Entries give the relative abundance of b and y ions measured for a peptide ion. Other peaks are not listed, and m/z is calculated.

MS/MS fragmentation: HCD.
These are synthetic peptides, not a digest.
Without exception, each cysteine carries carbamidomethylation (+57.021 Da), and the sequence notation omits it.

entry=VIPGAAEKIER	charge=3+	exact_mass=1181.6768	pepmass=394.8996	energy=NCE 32
M/Z, rel_int, label
175.12, 33, y1+
209.13, 1, y3++
213.16, 22, b2+
273.17, 4, y4++
304.16, 19, y2+
337.70, 3, y5++
373.21, 17, y6++
408.73, 22, y7++
417.25, 35, y3+
437.24, 67, y8++
485.77, 100, y9++
545.34, 40, y4+
674.38, 30, y5+
745.42, 32, y6+
816.46, 23, y7+
873.48, 70, y8+

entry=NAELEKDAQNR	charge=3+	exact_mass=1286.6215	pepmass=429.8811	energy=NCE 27
M/Z, rel_int, label
175.12, 5, y1+
186.09, 28, b2+
244.63, 1, y4++
289.16, 17, y2+
315.13, 10, b3+
366.19, 33, y6++
417.22, 21, y3+
430.71, 39, y7++
487.26, 100, y8++
488.26, 42, y4+
551.78, 95, y9++
587.30, 55, y10++
603.28, 52, y5+
731.38, 28, y6+
860.42, 11, y7+
871.42, 2, b8+
973.51, 3, y8+

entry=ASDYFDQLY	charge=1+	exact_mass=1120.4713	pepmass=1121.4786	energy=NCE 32
M/Z, rel_int, label
182.08, 26, y1+
274.10, 100, b3+
295.17, 13, y2+
423.22, 6, y3+
437.17, 51, b4+
584.24, 38, b5+
699.26, 28, b6+
827.32, 26, b7+
940.40, 15, b8+

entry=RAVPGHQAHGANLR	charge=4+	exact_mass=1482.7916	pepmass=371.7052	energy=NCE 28
M/Z, rel_int, label
175.12, 15, y1+
212.64, 3, b4++
228.15, 35, b2+
237.15, 3, y4++
265.66, 1, y5++
288.20, 11, y2+
309.68, 13, b6++
318.84, 45, b9+++
327.21, 100, b3+
334.19, 26, y6++
335.18, 45, y9+++
337.85, 24, b10+++
354.18, 2, y10+++
361.52, 5, b11+++
369.70, 9, y7++
373.71, 35, b7++
386.54, 37, y11+++
399.54, 5, b12+++
402.25, 44, y3+
409.23, 30, b8++
424.27, 1, b4+
433.73, 14, y8++
437.23, 1, b13+++
473.28, 24, y4+
477.75, 5, b9++
481.29, 70, b5+
502.26, 37, y9++
506.27, 6, b10++
530.30, 94, y5+
530.77, 37, y10++
541.78, 2, b11++
579.30, 23, y11++
598.81, 4, b12++
618.35, 8, b6+
667.36, 21, y6+
738.40, 23, y7+
746.41, 2, b7+
817.44, 5, b8+
866.46, 13, y8+

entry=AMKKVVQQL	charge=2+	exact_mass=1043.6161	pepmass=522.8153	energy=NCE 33
M/Z, rel_int, label
132.10, 45, y1+
203.08, 54, b2+
260.16, 68, y2+
329.21, 5, b6++
331.18, 13, b3+
388.22, 19, y3+
393.24, 36, b7++
421.78, 21, y7++
457.27, 38, b8++
459.27, 40, b4+
487.29, 37, y4+
558.34, 90, b5+
657.41, 92, b6+
714.45, 63, y6+
785.47, 78, b7+
842.55, 100, y7+
913.53, 14, b8+
973.59, 9, y8+

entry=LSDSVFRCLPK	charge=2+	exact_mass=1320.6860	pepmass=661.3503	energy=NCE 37
M/Z, rel_int, label
147.11, 26, y1+
201.12, 20, b2+
244.17, 100, y2+
316.15, 7, b3+
357.25, 4, y3+
403.18, 7, b4+
410.73, 1, y6++
483.23, 3, b8++
502.25, 2, b5+
503.78, 15, y8++
517.28, 5, y4+
561.29, 6, y9++
604.81, 16, y10++
673.38, 9, y5+
805.42, 13, b7+
820.45, 31, y6+
919.52, 11, y7+
965.45, 34, b8+
1006.55, 25, y8+
1078.54, 19, b9+
1121.58, 22, y9+
1208.61, 25, y10+